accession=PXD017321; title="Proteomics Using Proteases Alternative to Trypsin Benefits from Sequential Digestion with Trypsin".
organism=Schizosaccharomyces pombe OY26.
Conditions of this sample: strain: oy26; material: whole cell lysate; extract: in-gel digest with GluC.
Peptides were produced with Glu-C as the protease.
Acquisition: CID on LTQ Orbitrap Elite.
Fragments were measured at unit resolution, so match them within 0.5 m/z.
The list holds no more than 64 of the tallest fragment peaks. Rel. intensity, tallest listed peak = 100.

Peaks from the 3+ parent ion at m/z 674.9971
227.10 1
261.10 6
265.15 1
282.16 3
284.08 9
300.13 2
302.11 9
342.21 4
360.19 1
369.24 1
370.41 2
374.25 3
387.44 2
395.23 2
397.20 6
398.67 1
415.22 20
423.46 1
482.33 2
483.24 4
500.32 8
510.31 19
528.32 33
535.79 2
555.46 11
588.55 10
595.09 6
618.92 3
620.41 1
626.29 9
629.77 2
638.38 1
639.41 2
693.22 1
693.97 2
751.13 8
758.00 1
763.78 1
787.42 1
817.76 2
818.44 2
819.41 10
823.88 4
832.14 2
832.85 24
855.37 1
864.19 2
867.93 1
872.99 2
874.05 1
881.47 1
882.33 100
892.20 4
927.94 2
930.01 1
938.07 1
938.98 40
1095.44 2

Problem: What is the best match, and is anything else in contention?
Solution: RDPADIKWSTSGADYVIE
P(correct): 99%

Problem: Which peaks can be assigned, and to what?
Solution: 261.10 -> y2 | 342.21 -> y3-H2O | 555.46 -> b15 3+ or b5 | 588.55 -> b16 3+ | 626.29 -> b17 3+ | 751.13 -> b14 2+ | 832.85 -> b15 2+ | 882.33 -> b16 2+

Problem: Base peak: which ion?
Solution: The signal at m/z 882.33 is annotated b16 2+: the first 16 residues (RDPADIKWSTSGADYV), charge 2+.